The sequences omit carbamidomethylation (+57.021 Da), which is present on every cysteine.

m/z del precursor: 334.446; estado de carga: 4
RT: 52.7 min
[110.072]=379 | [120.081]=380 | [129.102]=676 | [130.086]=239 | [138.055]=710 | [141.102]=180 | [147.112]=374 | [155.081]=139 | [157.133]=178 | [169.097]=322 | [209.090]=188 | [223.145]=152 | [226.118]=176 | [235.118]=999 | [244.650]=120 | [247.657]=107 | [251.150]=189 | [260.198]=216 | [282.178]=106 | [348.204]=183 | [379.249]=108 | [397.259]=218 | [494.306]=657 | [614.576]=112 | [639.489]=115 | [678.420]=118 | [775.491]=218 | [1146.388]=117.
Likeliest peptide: AM(+15.99)VNKPALPHLK
ID confidence: 99%
Modifications: oxidation on M2
From protein: Elongation factor Ts (tsf, Q04HW4)
Position in protein: 221-232
Peak annotations:
  147.11 y1
  260.20 y2
  397.26 y3
  494.31 y4
  247.66 y4++
  678.42 y6
  775.49 y7
  129.10 y1-H2O
  130.09 y1-NH3
  155.08 b2-CH4SO
  282.18 int(PAL)
  348.20 int(LPH)
  110.07 H immonium

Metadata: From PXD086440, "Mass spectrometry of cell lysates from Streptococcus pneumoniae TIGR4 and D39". Organisms in this study: Streptococcus pneumoniae TIGR4 and Streptococcus pneumoniae D39. Sample conditions: strain: TIGR4; genotype: wild type; material: cell lysate; extract: size-exclusion fractions 4-5, >10 kDa, SDS-PAGE band. Digestion enzyme: trypsin. Acquired on Q Exactive HF.